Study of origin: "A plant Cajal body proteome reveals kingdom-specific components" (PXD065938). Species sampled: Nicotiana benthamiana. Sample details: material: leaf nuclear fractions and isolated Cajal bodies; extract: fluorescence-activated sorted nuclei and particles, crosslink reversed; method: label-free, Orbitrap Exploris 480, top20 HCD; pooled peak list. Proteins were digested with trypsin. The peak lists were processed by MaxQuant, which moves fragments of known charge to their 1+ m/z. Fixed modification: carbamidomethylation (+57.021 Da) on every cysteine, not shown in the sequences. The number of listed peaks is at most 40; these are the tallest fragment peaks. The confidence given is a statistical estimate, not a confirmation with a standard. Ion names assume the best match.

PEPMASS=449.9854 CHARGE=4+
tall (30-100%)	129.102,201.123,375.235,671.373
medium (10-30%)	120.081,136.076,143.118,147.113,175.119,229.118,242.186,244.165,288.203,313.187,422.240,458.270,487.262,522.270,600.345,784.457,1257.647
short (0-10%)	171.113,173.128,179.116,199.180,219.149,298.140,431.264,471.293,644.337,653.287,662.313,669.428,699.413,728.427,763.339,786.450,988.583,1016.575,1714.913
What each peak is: 136.076: immonium Y, 175.119: y1, 179.116: y3-H2O(2+), 242.186: b2, 288.203: y2, 375.235: y3, 458.270: y4-CH4SO, 522.270: y4, 763.339: y7-H2O, 988.583: a9, 1016.575: b9, 1257.647: b12-H2O
Proposed peptide: LKTDKPYGIN(deam)GSM(ox)SLR (confidence 80%)